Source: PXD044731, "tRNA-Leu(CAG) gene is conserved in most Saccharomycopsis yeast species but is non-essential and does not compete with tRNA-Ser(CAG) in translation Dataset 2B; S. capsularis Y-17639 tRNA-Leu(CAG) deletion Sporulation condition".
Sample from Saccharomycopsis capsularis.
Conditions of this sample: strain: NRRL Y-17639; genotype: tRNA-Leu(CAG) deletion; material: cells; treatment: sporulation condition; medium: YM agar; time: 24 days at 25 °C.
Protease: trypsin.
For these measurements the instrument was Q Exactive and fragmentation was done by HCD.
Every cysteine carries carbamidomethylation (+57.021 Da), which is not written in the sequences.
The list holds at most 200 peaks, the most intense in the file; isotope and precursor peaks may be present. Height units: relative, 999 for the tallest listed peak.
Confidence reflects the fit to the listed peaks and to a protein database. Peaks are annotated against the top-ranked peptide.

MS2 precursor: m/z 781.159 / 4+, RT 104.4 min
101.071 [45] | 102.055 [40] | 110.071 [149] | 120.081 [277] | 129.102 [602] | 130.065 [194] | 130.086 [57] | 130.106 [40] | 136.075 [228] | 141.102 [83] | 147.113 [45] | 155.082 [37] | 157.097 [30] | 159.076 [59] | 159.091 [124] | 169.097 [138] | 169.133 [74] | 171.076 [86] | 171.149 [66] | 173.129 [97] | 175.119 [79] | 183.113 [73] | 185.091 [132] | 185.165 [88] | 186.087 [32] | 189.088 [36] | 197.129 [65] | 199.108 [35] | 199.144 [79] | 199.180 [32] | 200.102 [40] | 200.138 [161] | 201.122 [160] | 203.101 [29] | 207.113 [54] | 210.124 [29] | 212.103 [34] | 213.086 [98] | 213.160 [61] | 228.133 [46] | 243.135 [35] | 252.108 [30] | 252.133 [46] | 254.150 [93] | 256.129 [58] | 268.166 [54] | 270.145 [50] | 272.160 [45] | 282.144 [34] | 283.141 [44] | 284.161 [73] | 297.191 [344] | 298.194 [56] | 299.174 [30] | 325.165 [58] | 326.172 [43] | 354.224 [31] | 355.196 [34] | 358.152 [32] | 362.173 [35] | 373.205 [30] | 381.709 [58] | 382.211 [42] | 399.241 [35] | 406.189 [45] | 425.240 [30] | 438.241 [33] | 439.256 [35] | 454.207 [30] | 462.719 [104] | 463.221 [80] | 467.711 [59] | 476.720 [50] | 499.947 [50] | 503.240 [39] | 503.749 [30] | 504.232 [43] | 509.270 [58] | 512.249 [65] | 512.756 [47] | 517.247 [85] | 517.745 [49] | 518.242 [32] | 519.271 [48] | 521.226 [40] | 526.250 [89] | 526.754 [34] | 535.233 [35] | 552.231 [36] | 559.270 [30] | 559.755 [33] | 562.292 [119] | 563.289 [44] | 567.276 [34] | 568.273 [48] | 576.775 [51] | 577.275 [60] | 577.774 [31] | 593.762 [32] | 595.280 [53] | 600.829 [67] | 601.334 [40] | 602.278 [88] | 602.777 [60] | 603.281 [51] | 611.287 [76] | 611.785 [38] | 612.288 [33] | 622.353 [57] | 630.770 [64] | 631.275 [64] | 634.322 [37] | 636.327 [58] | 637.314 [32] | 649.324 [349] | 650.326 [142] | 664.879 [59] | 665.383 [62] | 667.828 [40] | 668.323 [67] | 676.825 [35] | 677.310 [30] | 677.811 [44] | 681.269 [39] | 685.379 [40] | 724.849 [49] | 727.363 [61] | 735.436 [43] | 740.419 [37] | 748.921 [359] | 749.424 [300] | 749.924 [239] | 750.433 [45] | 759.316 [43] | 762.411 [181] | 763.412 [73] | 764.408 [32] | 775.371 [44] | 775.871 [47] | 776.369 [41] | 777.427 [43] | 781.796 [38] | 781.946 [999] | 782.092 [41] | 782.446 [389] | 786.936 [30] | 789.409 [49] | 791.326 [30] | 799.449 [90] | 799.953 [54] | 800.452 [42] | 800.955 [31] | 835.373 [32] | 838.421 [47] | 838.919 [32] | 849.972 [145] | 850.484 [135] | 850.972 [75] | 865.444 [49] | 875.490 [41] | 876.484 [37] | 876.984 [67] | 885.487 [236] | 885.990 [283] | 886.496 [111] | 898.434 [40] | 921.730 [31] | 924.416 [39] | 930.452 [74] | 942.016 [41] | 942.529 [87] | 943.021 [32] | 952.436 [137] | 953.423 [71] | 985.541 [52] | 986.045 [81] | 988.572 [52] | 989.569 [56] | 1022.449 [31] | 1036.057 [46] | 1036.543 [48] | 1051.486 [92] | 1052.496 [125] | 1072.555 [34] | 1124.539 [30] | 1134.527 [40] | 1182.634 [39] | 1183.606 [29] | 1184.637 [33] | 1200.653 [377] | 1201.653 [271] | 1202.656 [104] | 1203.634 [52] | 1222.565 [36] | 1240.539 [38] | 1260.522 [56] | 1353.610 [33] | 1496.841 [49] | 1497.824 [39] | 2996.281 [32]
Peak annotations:
ion	m/z
y_1	147.113
y_4+++	169.097
y_5	562.292
y_6	649.324
y_6++	325.165
y_7	762.411
y_7++	381.709
y_8	875.490
y_9	988.572
y_11	1200.653
y_11++	600.829
y_12++	664.879
y_14	1496.841
y_14++	748.921
y_15++	799.449
y_16++	849.972
y_17++	885.487
y_18++	942.016
y_19++	985.541
y_20++	1036.057
b_2	159.076
b_3	272.160
b_6	595.280
b_9	952.436
b_9++	476.720
b_10	1051.486
b_10++	526.250
b_11++	576.775
b_13++	676.825
y_1-H2O	129.102
y_1-NH3	130.086
y_11-H2O	1182.634
y_14-NH3++	740.419
y_17-NH3++	876.984
b_3-H2O	254.150
b_6-H2O	577.275
b_9-H2O++	467.711
b_10-H2O++	517.247
b_11-H2O	1134.527
b_12-H2O++	611.287
b_13-H2O++	667.828
b_13-NH3++	668.323
internal TS-H2O	171.076
internal VT-CO	173.129
internal VT-H2O	183.113
internal PD-CO	185.091
internal TS	189.088
internal TP	199.108
internal AK	200.138
internal VT	201.122
internal TT	203.101
internal PD	213.086
internal LE	243.135
internal HN	252.108
internal TPA-H2O	252.133
internal TPA	270.145
internal PAK	297.191
internal PDL	326.172
internal NGW	358.152
internal TSLA	373.205
internal PDLL	439.256
internal PAKPD	509.270
internal PAKPDL	622.353
imm. E	102.055
imm. H	110.071
imm. W	159.091
y_1-H2O isotope	130.106
internal PAK isotope	298.194
y_7++ isotope	382.211
b_10-H2O++ isotope	517.745
b_10-H2O++ 2nd isotope	518.242
b_10++ isotope	526.754
y_11++ isotope	601.334
b_12-H2O++ isotope	611.785
b_12-H2O++ 2nd isotope	612.288
y_6 isotope	650.326
y_12++ isotope	665.383
y_14++ isotope	749.424
y_14++ 2nd isotope	749.924
y_7 isotope	763.412
y_15++ isotope	799.953
y_15++ 2nd isotope	800.452
y_15++ 3rd isotope	800.955
y_17++ isotope	885.990
y_17++ 2nd isotope	886.496
y_19++ isotope	986.045
y_9 isotope	989.569
y_11 isotope	1201.653
y_11 2nd isotope	1202.656
Possible peptides:
1) GTLEGHNGWVTSLATTPAKPDLLLSGSRDK	secure, 99%
Mods: none
Formula: C136H221N39O45
Calculated monoisotopic mass: 3120.6204 Da
Bond coverage: 20 of 29
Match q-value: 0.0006
From protein: Small ribosomal subunit protein RACK1 (DASC09_035280, A0AAV5QN41)
Precursor neutral mass: 3120.607 Da
Residues the ladder does not order: G1-T2, E4-H6, N7-W9, P17-A18, P20-D21, S27-D29